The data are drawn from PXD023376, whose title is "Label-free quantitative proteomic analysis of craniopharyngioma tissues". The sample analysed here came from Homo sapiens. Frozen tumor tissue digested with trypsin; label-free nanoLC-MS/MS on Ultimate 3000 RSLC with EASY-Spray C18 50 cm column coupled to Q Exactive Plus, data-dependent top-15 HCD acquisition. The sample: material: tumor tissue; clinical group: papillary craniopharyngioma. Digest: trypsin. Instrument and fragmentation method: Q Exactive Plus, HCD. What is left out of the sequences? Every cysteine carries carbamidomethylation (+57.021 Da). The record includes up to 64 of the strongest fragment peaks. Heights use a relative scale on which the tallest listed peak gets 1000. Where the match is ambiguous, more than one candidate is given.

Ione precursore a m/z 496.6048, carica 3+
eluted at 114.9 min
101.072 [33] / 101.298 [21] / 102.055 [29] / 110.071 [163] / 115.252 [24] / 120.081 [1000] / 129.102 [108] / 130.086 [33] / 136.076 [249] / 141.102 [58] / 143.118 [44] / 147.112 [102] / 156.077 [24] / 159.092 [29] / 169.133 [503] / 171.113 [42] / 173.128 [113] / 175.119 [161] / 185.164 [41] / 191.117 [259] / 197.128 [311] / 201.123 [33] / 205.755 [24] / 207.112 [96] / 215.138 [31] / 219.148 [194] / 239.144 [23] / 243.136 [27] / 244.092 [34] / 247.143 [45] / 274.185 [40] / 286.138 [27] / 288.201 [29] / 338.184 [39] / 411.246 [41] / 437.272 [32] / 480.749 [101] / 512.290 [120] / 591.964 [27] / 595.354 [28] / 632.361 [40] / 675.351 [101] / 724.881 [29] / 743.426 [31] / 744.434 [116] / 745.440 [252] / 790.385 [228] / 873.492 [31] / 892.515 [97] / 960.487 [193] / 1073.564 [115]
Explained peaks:
120.081 → Imm-F
169.133 → int(PV-CO)
197.128 → int(PV)
191.117 → a_2
136.076 → Imm-Y
790.385 → y_6
960.487 → y_8
110.071 → Imm-H
175.119 → y_1
512.290 → y_4
1073.564 → y_9
480.749 → y_8²⁺
675.351 → y_5
143.118 → int(LG-CO)
171.113 → int(LG)
411.246 → y_3
274.185 → y_2
338.184 → y_5²⁺
286.138 → int(GID)
Interpretation: AFPVLGIDYTHVR, probability 0.99
Calculated mass: 1486.7932 Da | Precursor mass error: -0.5 ppm | Intensity explained: 67% | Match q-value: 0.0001 | From protein: Sodium/hydrogen exchanger 1 (SLC9A1, P19634) | Neutral mass: 1486.793 Da | Residues whose order the peaks leave open: A1-V4, G6-I7